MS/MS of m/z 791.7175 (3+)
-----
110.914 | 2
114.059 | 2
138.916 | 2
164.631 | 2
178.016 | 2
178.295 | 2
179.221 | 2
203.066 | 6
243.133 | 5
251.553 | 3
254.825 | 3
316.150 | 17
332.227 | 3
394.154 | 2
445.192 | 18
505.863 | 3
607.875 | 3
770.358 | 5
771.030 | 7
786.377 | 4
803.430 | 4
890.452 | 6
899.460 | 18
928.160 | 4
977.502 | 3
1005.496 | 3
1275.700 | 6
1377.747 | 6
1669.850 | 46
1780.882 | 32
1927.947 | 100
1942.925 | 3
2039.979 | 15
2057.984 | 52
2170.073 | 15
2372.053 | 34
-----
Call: DSLIDSSRVLC(cam)C(cam)HGELKNNR [0.60]
Precursor neutral mass: 2372.131 Da
Assignments:
203.066 b2
316.150 b3
2039.979 y17-H2O
2057.984 y17

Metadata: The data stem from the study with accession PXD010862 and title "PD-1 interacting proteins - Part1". Species: Mus musculus. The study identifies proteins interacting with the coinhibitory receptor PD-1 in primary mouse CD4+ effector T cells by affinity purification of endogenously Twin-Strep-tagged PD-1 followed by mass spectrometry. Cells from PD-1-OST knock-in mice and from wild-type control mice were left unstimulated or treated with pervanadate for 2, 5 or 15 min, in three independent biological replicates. Sample details: material: CD4+ effector T cells; extract: Strep-Tactin affinity purification of PD-1 complexes. Protease for the digest: trypsin. Spectra from Orbitrap Fusion Lumos. Fragment peaks have been charge-reduced to 1+ wherever their charge could be determined.